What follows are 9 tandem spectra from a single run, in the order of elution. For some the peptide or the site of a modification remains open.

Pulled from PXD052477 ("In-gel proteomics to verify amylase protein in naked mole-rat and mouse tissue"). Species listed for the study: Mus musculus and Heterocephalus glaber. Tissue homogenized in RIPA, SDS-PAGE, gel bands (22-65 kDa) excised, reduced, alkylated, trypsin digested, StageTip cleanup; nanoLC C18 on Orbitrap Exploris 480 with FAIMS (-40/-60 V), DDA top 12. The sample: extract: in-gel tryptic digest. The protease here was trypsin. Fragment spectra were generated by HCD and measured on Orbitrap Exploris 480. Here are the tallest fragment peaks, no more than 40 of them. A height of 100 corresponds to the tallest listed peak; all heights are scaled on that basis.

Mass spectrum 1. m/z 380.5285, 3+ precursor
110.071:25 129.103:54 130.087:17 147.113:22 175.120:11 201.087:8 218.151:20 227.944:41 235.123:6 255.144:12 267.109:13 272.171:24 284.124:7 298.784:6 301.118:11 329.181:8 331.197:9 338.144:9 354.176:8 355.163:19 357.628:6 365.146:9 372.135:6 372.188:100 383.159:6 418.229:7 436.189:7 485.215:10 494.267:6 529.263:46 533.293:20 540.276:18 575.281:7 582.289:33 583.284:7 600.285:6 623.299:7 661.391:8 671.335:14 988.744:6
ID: KGDAPAAE[Dehydrated]AEAK [85%]
Matched intensity: 59%
Protein match: Neuromodulin (Gap43, P06837)
Fragment annotation: y1 147.113, y2 218.151, y4 418.229, y5 529.263, y7 671.335, b4 372.188, b5++ 235.123, b6 540.276, y1-H2O 129.103, y1-NH3 130.087, y3-H2O 329.181, y6-H2O 582.289, b3-NH3 284.124, b4-H2O 354.176, b4-NH3 355.163, int. AE 201.087, int. AE[Dehydrated]AE 383.159

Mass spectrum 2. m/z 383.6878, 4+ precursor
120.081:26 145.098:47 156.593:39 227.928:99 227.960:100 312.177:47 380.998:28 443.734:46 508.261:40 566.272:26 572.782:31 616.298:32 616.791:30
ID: TAQSEETRVW[Dioxidation]HR [35%]
Fragment annotation: y2 312.177, y2++ 156.593, y6++ 443.734, y7++ 508.261, y8++ 572.782, y9++ 616.298, a2 145.098

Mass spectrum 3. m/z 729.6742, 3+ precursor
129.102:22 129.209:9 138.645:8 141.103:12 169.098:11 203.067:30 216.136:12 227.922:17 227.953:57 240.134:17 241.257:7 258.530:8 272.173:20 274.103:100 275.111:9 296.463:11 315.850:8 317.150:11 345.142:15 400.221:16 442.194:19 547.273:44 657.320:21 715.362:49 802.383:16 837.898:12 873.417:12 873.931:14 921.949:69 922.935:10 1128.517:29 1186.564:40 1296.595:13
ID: SDAAPAASDSKPSSAEPAPSSKE [90%]
Matched intensity: 64%
Protein match: Brain acid soluble protein 1 (Basp1, Q91XV3)
Specificity: one end was not made by the enzyme
Fragment annotation: y5 547.273, y7 715.362, y12 1186.564, y16++ 802.383, y17++ 837.898, y18++ 873.417, y19++ 921.949, b2 203.067, b3 274.103, b4 345.142, b5 442.194, int. AP-CO 141.103, int. AP 169.098, int. SK 216.136, int. AAP 240.134, int. SKPS 400.221

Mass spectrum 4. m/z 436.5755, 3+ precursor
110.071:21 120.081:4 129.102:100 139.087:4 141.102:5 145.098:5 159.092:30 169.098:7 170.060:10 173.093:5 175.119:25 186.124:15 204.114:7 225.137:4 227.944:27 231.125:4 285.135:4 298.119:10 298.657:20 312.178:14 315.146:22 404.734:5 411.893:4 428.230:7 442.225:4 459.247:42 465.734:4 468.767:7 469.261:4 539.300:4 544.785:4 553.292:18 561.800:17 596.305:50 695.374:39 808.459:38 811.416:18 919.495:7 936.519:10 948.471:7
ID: GKWQIVHFHR [99%]
Matched intensity: 64%
Specificity: one end was not made by the enzyme
Fragment annotation: y1 175.119, y2 312.178, y3 459.247, y4 596.305, y4++ 298.657, y5 695.374, y6 808.459, y6++ 404.734, y7 936.519, y7++ 468.767, y8++ 561.800, b2 186.124, y3-NH3 442.225, y7-NH3 919.495, y8-NH3++ 553.292, b2-NH3 169.098, int. HF 285.135, int. WQ 315.146, int. WQI 428.230, imm H 110.071, imm F 120.081, imm W 159.092

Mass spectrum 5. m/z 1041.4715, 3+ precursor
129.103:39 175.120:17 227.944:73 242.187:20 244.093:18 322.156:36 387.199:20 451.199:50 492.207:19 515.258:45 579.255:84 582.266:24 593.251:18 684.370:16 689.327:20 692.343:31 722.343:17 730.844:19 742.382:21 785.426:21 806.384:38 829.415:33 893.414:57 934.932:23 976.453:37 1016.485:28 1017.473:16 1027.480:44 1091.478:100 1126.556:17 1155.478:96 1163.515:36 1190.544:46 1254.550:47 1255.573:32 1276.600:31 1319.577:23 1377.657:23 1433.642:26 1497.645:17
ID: LKEAQNTC[Carbamidomethyl]AM[Oxidation]LTTFNEVDM[Dioxidation]SNIQEMR [30%]; or LKEAQNTC[Carbamidomethyl]AM[Oxidation]LTTFNEVDMSNIQEM[Dioxidation]R [10%]
Fragment annotation under the best match: y1 175.120, y9 1155.478, y10 1254.550, y12 1497.645, b2 242.187, b6 684.370, b7 785.426, b9 1016.485, b10 1163.515, b10++ 582.266, b11 1276.600, b12 1377.657, b12++ 689.327, b16++ 934.932, b13-H2O++ 730.844, int. TFNE 492.207

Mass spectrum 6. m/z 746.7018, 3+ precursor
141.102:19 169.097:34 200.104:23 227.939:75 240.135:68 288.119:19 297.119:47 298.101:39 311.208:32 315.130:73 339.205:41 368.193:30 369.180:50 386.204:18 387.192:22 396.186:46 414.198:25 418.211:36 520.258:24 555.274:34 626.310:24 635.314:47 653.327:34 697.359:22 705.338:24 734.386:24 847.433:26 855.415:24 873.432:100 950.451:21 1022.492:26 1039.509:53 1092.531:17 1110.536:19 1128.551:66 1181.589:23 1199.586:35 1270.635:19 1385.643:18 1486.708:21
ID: QADVPAAVTDAAAT[Dehydrated]TPAAEDAATK [45%]; or QADVPAAVTDAAATT[Dehydrated]PAAEDAATK [45%]
Protein match: Neuromodulin (Gap43, P06837)
Fragment annotation under the best match: y7 705.338, y9 873.432, y12 1128.551, y13 1199.586, y14 1270.635, y15 1385.643, y16 1486.708, b2 200.104, b3 315.130, b4 414.198, b7 653.327, b11 1039.509, b12 1110.536, b13 1181.589, y9-H2O 855.415, y11-H2O++ 520.258, b3-H2O 297.119, b3-NH3 298.101, b4-H2O 396.186, b7-H2O 635.314, b8-H2O 734.386, b10-H2O 950.451, b11-NH3 1022.492, b12-H2O 1092.531, a4 386.204, int. PA-CO 141.102, int. PA 169.097, int. PAA 240.135, int. TDA 288.119, int. VPAA 339.205, int. PAAE 369.180, int. PAAVTD 555.274

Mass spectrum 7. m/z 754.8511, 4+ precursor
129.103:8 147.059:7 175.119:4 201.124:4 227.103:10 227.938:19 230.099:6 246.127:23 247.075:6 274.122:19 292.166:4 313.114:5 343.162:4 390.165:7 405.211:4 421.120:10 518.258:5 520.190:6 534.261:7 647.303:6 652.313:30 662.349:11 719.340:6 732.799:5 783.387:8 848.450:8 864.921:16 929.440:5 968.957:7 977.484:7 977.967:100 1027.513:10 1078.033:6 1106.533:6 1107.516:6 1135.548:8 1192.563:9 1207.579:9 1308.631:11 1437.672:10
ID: VC[Propionamide]MDLNDTVPEYKETTEESVKETER [75%]
Fragment annotation: y1 175.119, y3 405.211, y5 662.349, y7 848.450, y8 977.484, y9 1106.533, y10 1207.579, y11 1308.631, y12 1437.672, y12++ 719.340, y13++ 783.387, y14++ 864.921, y15++ 929.440, y16++ 977.967, y16+++ 652.313, y18++ 1078.033, y19++ 1135.548, y20++ 1192.563, b2 274.122, b4 520.190, y16-H2O++ 968.957, a2 246.127, int. TV 201.124, int. PE 227.103, int. MD 247.075, int. YK 292.166, int. DLN 343.162, int. PEY 390.165, int. C[Propionamide]MD 421.120, int. PEYK 518.258, int. PEYKE 647.303

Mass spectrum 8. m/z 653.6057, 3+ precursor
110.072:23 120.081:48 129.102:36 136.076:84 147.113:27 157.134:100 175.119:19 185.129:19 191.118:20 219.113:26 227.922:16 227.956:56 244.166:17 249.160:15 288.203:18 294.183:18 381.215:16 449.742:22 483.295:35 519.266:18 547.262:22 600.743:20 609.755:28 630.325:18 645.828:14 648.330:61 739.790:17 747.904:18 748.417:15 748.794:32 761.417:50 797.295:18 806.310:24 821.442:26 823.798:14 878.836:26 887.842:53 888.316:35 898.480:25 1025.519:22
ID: ALYDYDGQEQDELSFK with a calcium ion in place of two protons (+37.947 Da); the site is not settled [40%]
Fragment annotation: y1 147.113, y2 294.183, y3 381.215, y10++ 609.755, y12++ 748.794, y13++ 806.310, y14++ 887.842, b2 185.129, y1-H2O 129.102, y10-H2O++ 600.743, y12-H2O++ 739.790, y13-H2O++ 797.295, y14-H2O++ 878.836, a2 157.134, imm F 120.081, imm Y 136.076

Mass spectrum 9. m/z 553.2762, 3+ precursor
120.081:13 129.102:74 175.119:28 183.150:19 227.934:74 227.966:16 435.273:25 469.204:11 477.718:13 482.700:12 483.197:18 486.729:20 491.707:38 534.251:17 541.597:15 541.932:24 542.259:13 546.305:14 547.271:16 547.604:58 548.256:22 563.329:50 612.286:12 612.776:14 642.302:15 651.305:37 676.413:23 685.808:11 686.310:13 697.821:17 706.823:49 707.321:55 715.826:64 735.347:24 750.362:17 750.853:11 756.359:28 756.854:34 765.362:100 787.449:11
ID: KVESLEEEIQFLR, carrying a calcium ion in place of two protons (+37.947 Da) at an undetermined site [90%]
Protein match: Glial fibrillary acidic protein (Gfap, P03995)
Fragment annotation: y1 175.119, y3 435.273, y4 563.329, y5 676.413, y7++ 486.729, y10++ 651.305, y11++ 715.826, y12++ 765.362, b8++ 491.707, b9++ 548.256, b10++ 612.286, b11++ 685.808, y4-NH3 546.305, y6-H2O 787.449, y7-H2O++ 477.718, y10-H2O++ 642.302, y11-H2O++ 706.823, y11-NH3++ 707.321, y12-H2O++ 756.359, y12-NH3++ 756.854, b8-H2O++ 482.700, b8-NH3++ 483.197, precursor-H2O+++ 547.271, precursor-NH3+++ 547.604, imm F 120.081, b11++ isotope 686.310